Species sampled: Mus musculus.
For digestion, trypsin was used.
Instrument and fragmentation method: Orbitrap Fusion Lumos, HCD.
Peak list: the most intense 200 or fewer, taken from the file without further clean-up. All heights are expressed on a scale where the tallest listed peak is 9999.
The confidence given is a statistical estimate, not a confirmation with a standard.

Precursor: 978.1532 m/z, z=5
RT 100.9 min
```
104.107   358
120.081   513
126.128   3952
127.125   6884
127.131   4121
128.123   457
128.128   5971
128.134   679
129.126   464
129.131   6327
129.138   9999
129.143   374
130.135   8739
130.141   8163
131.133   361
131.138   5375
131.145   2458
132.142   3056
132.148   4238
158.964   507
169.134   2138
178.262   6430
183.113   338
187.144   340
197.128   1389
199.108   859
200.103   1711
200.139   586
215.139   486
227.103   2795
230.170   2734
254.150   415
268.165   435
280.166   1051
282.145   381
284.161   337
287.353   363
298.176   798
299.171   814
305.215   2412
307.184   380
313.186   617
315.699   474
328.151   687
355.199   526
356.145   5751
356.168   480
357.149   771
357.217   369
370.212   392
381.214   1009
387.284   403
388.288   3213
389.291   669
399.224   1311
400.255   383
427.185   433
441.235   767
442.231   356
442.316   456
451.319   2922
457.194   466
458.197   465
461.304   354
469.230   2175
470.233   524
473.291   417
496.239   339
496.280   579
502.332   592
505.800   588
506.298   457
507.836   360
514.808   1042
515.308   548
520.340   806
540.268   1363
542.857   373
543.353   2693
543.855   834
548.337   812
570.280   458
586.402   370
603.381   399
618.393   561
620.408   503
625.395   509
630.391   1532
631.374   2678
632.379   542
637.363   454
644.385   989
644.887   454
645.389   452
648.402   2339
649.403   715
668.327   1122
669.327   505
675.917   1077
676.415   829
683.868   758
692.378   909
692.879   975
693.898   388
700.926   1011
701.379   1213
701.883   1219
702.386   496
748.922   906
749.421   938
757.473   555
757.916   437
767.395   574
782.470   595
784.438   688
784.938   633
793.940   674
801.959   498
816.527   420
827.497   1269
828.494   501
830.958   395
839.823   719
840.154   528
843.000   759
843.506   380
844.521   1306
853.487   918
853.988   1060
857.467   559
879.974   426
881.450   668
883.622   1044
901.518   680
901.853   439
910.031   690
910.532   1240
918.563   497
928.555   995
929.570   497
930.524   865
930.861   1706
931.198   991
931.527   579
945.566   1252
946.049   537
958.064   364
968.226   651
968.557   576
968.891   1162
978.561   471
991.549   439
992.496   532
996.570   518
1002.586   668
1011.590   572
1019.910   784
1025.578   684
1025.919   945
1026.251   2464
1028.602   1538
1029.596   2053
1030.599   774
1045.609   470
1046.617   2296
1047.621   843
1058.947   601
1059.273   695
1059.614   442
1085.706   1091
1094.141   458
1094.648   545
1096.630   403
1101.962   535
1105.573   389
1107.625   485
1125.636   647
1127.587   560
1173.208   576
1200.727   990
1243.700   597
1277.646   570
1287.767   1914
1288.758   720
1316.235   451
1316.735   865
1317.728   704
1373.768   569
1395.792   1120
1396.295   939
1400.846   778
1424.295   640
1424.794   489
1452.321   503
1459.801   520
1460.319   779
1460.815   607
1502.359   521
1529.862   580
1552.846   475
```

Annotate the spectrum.
mz,ion
129.138,reporter
130.135,reporter
130.141,reporter
127.125,reporter
129.131,reporter
128.128,reporter
356.145,internal PEE
131.138,reporter
132.148,reporter
127.131,reporter
126.128,reporter
132.142,reporter
451.319,y1
543.353,y4^2+
631.374,b3-NH3
1026.251,y21^3+ iso2
131.145,reporter
305.215,cleaved tag
648.402,b3
1046.617,b7
469.230,internal PEEI
1029.596,b7-NH3
1287.767,y6
930.861,y18^3+ iso1
1028.602,b7-H2O
630.391,b3-H2O
540.268,internal PEEIA
399.224,internal PVTT
844.521,b5
827.497,b5-NH3
945.566,b6
701.883,b10^2+ iso1
701.379,b10^2+
968.891,y19^3+ iso2
668.327,internal PEEIAQ
1085.706,y4
280.166,internal PVT-H2O
883.622,y2
514.808,b7-H2O^2+
700.926,y7^2+
931.198,y18^3+ iso2
1200.727,y5
644.385,y6^2+
692.879,b10-H2O^2+ iso1
1025.919,y21^3+ iso1
749.421,b11-H2O^2+ iso1
692.378,b10-H2O^2+
748.922,b11-H2O^2+
930.524,y18^3+
1047.621,b7 iso1
543.855,y4^2+ iso1
299.171,internal AQV
298.176,internal PVT
1400.846,y7
1030.599,b7-NH3 iso1
357.149,internal PEE iso1
843.000,y10^2+
839.823,y15^3+
649.403,b3 iso1
784.438,b12-H2O^2+
328.151,internal TPE
1025.578,y21^3+
901.518,y17^3+
128.134,reporter
968.226,y19^3+
784.938,b12-H2O^2+ iso1
313.186,internal IAQ
782.470,y13^3+
496.280,internal PVTTP
931.527,y18^3+ iso3
968.557,y19^3+ iso1
1173.208,y13^2+
857.467,b13^2+
757.473,y8^2+
515.308,b7-H2O^2+ iso1
632.379,b3-NH3 iso1
840.154,y15^3+ iso1
470.233,internal PEEI iso1
1502.359,y20^2+
669.327,internal PEEIAQ iso1
620.408,a3
828.494,b5-NH3 iso1
702.386,b10^2+ iso2
315.699,b3-H2O^2+
457.194,internal TPEE
129.126,reporter
128.123,reporter
442.316,y2^2+
644.887,y6^2+ iso1
645.389,y6^2+ iso2
901.853,y17^3+ iso1
757.916,b11^2+
816.527,a5
473.291,b6^2+
843.506,y10^2+ iso1
129.143,reporter
131.133,reporter
507.836,y3^2+
442.231,internal EIAQ

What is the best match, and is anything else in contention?
#1 QSK(tmtpro)PVTTPEEIAQVATISANGDK(tmtpro)DIGNIISDAMK(tmtpro)K(tmtpro) | 99%